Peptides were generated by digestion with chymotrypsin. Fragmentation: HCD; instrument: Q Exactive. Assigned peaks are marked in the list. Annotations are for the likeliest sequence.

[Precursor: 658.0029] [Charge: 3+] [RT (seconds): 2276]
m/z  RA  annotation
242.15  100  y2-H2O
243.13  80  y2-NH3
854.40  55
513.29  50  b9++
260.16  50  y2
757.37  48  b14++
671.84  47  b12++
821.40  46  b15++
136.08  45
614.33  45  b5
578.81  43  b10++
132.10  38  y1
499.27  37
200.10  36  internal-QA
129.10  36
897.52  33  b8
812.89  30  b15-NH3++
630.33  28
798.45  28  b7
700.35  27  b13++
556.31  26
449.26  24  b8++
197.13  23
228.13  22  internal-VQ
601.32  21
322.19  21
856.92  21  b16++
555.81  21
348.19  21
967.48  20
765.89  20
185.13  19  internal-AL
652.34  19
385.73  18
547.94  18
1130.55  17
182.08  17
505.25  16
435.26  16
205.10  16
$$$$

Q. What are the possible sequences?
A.
* NKKENALVQMADGNQAQL: secure, 99%

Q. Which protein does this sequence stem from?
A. Polypyrimidine tract-binding protein 1 (PTBP1, P26599), residues 398 to 415.

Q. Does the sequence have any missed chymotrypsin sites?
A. Cleavage did not occur after L7; the total is 1.

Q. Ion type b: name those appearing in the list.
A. b5, b7, b8, b9, b10, b12, b13, b14, b15 and b16.